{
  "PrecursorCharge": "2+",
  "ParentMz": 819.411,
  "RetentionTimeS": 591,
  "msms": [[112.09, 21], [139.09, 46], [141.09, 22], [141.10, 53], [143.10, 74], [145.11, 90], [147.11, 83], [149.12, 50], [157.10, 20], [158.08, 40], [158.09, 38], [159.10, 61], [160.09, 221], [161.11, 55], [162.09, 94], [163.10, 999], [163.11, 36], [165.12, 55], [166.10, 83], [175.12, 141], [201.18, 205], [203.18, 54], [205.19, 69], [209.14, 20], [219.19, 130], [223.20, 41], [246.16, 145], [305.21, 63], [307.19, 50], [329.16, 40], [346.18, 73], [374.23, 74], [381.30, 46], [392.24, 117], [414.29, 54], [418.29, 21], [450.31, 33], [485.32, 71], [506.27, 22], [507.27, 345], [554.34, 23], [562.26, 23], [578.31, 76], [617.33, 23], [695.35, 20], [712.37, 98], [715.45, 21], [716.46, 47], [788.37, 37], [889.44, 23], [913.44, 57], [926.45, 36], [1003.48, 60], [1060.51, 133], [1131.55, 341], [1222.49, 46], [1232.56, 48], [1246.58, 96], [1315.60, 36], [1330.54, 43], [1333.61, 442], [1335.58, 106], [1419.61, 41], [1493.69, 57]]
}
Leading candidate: [iTRAQ8plex]-SDAGGGGGSAGTLGGGR (0.99)
Modified residues: an iTRAQ 8-plex tag on the N-terminus; Elemental formula: C57[13C]7H108N23[15N]O26; Monoisotopic mass: 1636.8072 Da; Explained intensity: 27%; Backbone bonds with an ion: 8 of 16; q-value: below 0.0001; Observed mass: 1636.807 Da; Order not shown by the fragments: G7-A10, G11-L13
Matched peaks: y1 +R = 175.12, y4 +GGG = 346.18, y7 +GTL = 617.33, y11 = 889.44, y13 +GG = 1003.48, y14 +G = 1060.51, y15 +A = 1131.55, y16 +D = 1246.58, b1 +[iTRAQ8plex]-S = 392.24, b2 +D = 507.27, b3 +A = 578.31, y1-NH3 = 158.09, y4-NH3 = 329.16, R-NH3 immonium = 112.09, tag ion = 305.21

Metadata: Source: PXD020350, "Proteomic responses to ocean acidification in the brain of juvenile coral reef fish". Sampled organism(s): Acanthochromis polyacanthus. Experimental condition: material: whole brain; time: juvenile, 5 weeks old; extract: protein, tryptic peptides, SCX fractionated; mixed channels: control and elevated CO2 (short-term, long-term, inter-generational) for sensitive and tolerant parental phenotypes. The proteins had been digested by trypsin. Run on Q Exactive HF.